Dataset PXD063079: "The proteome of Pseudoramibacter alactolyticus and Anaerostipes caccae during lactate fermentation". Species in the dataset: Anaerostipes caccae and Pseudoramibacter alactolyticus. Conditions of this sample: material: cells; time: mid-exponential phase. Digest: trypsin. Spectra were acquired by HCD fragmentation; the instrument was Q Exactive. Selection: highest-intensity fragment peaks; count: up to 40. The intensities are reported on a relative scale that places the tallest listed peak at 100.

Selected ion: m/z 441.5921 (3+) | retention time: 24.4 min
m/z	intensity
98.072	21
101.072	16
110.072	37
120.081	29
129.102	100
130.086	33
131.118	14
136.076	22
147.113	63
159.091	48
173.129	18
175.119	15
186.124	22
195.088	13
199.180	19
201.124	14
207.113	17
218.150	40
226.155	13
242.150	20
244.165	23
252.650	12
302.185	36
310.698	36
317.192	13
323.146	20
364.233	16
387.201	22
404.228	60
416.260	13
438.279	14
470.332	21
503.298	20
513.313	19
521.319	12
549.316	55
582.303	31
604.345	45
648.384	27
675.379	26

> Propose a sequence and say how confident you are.
LIHGQVATVWAK (prob. 0.99)

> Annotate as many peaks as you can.
101.07 [immonium Q], 110.07 [immonium H], 129.10 [y1-H2O], 130.09 [y1-NH3], 147.11 [y1], 159.09 [immonium W], 195.09 [HG internal], 199.18 [a2], 201.12 [y2-NH3], 218.15 [y2], 323.15 [HGQ internal], 364.23 [b3], 387.20 [y3-NH3], 404.23 [y3], 503.30 [y4], 521.32 [a5], 549.32 [b5], 604.35 [y5], 648.38 [b6], 675.38 [y6]

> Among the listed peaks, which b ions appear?
b3, b5 and b6.

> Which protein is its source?
PTS system, mannose/fructose/sorbose family, IIB component (ANACAC_03739, B0MJC7, Anaerostipes caccae), residues 12 to 23.

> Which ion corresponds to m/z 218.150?
m/z 218.150 is y2: the last 2 residues (AK), charge 1+.

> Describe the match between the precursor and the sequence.
Against the calculated m/z of 441.5908, the error is +2.9 ppm.